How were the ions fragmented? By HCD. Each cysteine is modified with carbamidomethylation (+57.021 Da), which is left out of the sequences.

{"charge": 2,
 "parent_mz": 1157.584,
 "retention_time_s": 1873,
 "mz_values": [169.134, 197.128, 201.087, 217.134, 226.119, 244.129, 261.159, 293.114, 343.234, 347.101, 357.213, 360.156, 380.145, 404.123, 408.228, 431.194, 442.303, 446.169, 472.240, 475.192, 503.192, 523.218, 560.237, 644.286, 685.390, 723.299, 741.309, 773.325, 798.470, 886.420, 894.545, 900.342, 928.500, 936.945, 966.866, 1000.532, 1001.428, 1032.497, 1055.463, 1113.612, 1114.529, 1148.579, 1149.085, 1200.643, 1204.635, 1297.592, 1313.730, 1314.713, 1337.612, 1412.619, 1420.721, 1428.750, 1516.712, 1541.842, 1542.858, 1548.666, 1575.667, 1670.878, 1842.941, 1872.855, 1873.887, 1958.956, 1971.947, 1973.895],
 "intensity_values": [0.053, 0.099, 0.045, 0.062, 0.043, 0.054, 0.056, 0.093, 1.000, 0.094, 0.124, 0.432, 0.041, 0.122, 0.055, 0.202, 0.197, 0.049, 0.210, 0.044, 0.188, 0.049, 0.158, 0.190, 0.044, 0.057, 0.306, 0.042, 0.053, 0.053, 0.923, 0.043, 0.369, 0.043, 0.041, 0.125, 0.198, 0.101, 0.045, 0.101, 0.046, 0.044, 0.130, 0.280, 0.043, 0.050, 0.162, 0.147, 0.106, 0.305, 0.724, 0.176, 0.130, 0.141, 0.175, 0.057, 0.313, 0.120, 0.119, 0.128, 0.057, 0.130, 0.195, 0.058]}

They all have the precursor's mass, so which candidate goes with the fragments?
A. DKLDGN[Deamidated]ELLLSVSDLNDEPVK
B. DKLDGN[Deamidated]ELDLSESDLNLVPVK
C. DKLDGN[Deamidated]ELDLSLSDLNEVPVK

C, that is, DKLDGN[Deamidated]ELDLSLSDLNEVPVK. Matched b and y ion counts: 12 for A, 20 for B and 24 for C.

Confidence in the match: near certain, 99%
Fragment ions:
* 343.234 = y3
* 442.303 = y4
* 685.390 = y6
* 798.470 = y7
* 1000.532 = y9
* 1113.612 = y10
* 1200.643 = y11
* 1313.730 = y12
* 1428.750 = y13
* 1541.842 = y14
* 1670.878 = y15
* 1842.941 = y17
* 244.129 = b2
* 357.213 = b3
* 472.240 = b4
* 644.286 = b6
* 773.325 = b7
* 886.420 = b8
* 1001.428 = b9
* 1114.529 = b10
* 1516.712 = b14
* 1872.855 = b17
* 936.945 = b17++
* 1971.947 = b18
* 226.119 = b2-H2O
* 1297.592 = b12-NH3
* 1148.579 = parent-H2O++
* 1149.085 = parent-NH3++
* 169.134 = int. VP-CO
* 197.128 = int. VP
* 1542.858 = y14 isotope